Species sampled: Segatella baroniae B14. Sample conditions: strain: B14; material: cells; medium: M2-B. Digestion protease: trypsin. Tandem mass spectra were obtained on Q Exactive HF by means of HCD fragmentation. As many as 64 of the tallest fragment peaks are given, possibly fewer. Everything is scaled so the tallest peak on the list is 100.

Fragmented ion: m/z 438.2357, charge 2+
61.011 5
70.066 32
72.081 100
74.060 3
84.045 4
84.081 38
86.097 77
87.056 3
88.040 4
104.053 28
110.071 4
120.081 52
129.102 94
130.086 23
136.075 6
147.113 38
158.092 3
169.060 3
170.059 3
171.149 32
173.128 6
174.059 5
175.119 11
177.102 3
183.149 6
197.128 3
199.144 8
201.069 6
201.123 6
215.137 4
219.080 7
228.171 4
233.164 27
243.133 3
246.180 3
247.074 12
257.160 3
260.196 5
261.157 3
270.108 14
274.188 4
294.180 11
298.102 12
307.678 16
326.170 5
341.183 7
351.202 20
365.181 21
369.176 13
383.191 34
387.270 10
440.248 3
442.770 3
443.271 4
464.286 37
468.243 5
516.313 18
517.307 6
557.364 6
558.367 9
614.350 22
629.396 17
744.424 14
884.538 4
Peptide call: MDIEIVR
How sure: 0.99
Modifications: none | Molecular formula: C37H66N10O12S | Calculated mass: 874.4582 Da | Mass error: -1.6 ppm | Protein match: Galactokinase (galK, D8DYQ9) | Location: 1-7 | Organism: Segatella baroniae | Observed mass: 874.457 Da | Order not shown by the fragments: none
Ion assignments:
- 72.081: Imm-V
- 84.045: Imm-E-H2O
- 86.097: Imm-L/I
- 88.040: Imm-D
- 104.053: Imm-M
- 158.092: y(1)-NH3
- 175.119: y(1)
- 219.080: a(2)
- 247.074: b(2)
- 257.160: y(2)-NH3
- 274.188: y(2)
- 387.270: y(3)
- 516.313: y(4)
- 629.396: y(5)
- 744.424: y(6)